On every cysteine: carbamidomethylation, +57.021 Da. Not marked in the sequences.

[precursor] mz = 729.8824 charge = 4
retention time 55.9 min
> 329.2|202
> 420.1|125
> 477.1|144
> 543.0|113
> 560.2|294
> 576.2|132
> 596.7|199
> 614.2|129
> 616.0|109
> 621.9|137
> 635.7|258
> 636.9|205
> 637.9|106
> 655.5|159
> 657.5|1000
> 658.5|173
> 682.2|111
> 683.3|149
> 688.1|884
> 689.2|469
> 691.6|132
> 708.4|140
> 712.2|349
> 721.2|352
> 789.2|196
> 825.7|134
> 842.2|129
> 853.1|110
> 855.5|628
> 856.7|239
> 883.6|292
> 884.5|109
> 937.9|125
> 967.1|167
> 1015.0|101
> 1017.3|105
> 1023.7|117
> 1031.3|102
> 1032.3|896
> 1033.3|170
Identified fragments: y5 at 560.2, y6 +P at 657.5, y8 +PT at 855.5, y11^2+ +ELE at 614.2, y22^3+ at 825.7, b6 at 655.5, b8 +EV at 883.6, b14^2+ at 789.2, b17^2+ +NEL at 967.1, b18^3+ +E at 688.1, y6 isotope at 658.5, y8 isotope at 856.7, b8 isotope at 884.5
Matches:
* AKQDVIEVIEKAHN[+0.9840]NELEPTPGNTLR (0.45)
* AKQDVIEVIEKAHNN[+0.9840]ELEPTPGNTLR (0.30)
Localization is not certain.

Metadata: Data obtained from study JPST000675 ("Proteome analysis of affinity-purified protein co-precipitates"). The origin of the sample is Homo sapiens. Sample details: strain: HEK293T; material: nucleosome/chromatin fraction; extract: affinity purification. The protease used was trypsin. Fragment masses are of low resolution, good to about 0.5 m/z.